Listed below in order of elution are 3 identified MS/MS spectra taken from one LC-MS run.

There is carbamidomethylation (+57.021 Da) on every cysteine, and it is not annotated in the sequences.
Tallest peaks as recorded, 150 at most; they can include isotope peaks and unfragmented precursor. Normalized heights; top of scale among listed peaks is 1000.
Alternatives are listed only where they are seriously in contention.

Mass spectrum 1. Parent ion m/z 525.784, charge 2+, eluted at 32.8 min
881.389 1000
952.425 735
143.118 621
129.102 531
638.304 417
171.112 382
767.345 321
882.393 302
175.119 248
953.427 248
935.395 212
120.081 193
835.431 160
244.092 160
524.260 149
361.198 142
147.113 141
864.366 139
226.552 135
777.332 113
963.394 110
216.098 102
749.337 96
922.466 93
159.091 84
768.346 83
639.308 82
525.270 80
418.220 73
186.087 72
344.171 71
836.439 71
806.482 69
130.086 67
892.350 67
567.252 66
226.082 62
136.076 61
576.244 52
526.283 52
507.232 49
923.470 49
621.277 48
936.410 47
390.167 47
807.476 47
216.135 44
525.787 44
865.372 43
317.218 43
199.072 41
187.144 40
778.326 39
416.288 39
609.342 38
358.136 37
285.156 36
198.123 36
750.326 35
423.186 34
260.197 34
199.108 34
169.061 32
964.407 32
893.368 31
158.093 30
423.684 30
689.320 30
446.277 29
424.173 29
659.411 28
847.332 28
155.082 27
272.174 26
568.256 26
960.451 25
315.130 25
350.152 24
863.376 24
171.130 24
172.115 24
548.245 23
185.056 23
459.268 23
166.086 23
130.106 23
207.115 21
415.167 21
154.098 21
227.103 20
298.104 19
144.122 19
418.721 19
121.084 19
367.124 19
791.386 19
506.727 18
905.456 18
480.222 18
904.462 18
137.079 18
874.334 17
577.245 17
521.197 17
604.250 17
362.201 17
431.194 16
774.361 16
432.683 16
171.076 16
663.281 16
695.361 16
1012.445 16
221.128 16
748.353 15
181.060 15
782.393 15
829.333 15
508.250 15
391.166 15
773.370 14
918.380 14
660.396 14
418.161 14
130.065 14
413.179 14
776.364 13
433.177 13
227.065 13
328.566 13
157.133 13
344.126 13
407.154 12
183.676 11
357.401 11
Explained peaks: 147.113 is y1 +K; 260.197 is y2 +I; 446.277 is y3 +W; 609.342 is y4 +Y; 835.431 is y6 +PE; 418.220 is y6^2; 922.466 is y7 +S; 216.135 is b2 +KS; 791.386 is b6; 904.462 is b7 +I; 129.102 is y1-18; 130.086 is y1-17; 905.456 is y7-17; 198.123 is b2-18; 199.108 is b2-17; 773.370 is b6-18; 525.787 is precursor^2; 136.076 is immonium Y; 159.091 is immonium W; 130.106 is y1-18 M+1; 137.079 is immonium Y M+1; 418.721 is y6^2 M+1; 836.439 is y6 M+1; 923.470 is y7 M+1
Peptide call: KSPEYWIK [highly likely, 90%]
PTMs: none; Calculated monoisotopic mass: 1049.5546 Da

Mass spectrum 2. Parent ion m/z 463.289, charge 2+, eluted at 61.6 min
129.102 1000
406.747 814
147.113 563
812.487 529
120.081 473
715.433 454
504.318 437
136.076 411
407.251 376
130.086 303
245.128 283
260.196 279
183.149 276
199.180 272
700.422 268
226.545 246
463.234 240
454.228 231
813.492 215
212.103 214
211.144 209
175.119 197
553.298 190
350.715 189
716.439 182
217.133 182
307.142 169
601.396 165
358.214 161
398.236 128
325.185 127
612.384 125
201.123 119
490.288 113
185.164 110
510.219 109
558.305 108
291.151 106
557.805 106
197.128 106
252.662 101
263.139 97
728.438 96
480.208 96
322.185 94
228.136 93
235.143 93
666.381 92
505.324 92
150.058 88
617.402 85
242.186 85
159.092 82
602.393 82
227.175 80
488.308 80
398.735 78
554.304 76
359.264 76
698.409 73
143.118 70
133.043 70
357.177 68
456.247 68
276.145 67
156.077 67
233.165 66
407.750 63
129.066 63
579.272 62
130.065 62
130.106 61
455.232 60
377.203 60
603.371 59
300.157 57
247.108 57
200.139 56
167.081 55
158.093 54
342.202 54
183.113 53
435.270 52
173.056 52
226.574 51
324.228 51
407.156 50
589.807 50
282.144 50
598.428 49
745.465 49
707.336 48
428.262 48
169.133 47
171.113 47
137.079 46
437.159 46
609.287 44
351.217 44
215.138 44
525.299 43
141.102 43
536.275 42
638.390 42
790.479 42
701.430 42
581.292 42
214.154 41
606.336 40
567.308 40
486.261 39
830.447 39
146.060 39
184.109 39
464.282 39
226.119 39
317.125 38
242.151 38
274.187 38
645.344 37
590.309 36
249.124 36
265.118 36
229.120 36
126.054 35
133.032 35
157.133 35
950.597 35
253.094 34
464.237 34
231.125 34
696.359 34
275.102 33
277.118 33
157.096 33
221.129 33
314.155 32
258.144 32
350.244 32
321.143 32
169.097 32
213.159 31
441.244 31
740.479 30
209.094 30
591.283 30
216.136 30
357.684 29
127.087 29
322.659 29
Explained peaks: 147.113 is y1 +K; 260.196 is y2 +L; 359.264 is y3 +V; 488.308 is y4 +E; 601.396 is y5 +L; 715.433 is y6 +N; 812.487 is y7 +P; 406.747 is y7^2; 211.144 is b2 +IP; 325.185 is b3 +N; 567.308 is b5 +LE; 666.381 is b6 +V; 129.102 is y1-18; 130.086 is y1-17; 242.186 is y2-18; 698.409 is y6-17; 398.236 is y7-17^2; 183.149 is a2; 638.390 is a6; 342.202 is int LEV; 357.177 is int NLE; 454.228 is int PNLE; 456.247 is int NLEV; 553.298 is int PNLEV; 130.106 is y1-18 M+1; 398.735 is y7-17^2 M+1; 407.251 is y7^2 M+1; 407.750 is y7^2 M+2; 455.232 is int PNLE M+1; 554.304 is int PNLEV M+1; 716.439 is y6 M+1; 813.492 is y7 M+1
Peptide call: IPNLEVLK [almost certain, 99%]
PTMs: none; Calculated monoisotopic mass: 924.5644 Da
Probable second peptide in the scan: ILPILTEK [z=2] - 227.175 is b2; 324.228 is b3; 377.203 is y3; 490.288 is y4; 603.371 is y5; 700.422 is y6

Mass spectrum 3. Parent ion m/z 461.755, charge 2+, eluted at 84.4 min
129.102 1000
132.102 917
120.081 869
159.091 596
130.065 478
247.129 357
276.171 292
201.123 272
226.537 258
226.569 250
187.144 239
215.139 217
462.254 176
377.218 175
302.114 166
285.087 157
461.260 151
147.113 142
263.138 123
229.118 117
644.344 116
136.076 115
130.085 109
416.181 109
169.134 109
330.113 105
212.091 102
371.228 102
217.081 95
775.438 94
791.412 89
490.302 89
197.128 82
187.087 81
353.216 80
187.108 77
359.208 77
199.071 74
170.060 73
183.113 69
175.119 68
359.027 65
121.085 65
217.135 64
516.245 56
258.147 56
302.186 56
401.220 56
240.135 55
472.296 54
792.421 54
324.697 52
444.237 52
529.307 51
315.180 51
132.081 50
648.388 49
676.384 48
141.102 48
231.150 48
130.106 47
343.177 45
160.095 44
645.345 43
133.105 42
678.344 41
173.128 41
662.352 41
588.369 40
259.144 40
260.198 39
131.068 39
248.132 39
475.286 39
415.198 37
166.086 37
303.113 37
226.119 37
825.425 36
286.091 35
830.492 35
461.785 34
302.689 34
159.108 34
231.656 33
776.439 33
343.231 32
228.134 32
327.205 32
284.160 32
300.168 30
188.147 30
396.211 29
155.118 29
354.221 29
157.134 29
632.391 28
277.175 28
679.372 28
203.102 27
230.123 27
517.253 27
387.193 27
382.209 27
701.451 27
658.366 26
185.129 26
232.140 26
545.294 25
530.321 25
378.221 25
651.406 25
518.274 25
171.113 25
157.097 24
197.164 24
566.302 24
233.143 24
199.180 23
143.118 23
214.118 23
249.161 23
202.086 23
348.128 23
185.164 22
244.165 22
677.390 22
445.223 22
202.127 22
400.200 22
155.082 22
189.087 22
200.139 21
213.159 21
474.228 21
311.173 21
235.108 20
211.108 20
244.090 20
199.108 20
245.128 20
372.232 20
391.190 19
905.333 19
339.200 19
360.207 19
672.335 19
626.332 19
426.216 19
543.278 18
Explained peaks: 132.102 is y1 +L; 247.129 is y2 +D; 775.438 is y6; 276.171 is b2 +FK; 377.218 is b3 +T; 490.302 is b4 +I; 676.384 is b5 +W; 791.412 is b6 +D; 396.211 is b6^2; 229.118 is y2-18; 415.198 is y3-18; 259.144 is b2-17; 359.208 is b3-18; 472.296 is b4-18; 658.366 is b5-18; 648.388 is a5; 343.231 is int KTI; 401.220 is int TIW; 516.245 is int TIWD; 120.081 is immonium F; 159.091 is immonium W; 121.085 is immonium F M+1; 133.105 is y1 M+1; 160.095 is immonium W M+1; 230.123 is y2-18 M+1; 248.132 is y2 M+1; 277.175 is b2 M+1; 378.221 is b3 M+1; 517.253 is int TIWD M+1; 677.390 is b5 M+1; 776.439 is y6 M+1; 792.421 is b6 M+1
Peptide call: FKTIWDL [almost certain, 99%]
PTMs: none; Calculated monoisotopic mass: 921.4960 Da

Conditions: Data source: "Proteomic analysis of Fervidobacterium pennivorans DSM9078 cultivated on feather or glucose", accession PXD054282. Derived from Fervidobacterium pennivorans DSM 9078. Sample details: strain: DSM 9078; genome: CP003260. Cleaved with trypsin. The mass spectrometer was Orbitrap Exploris 480.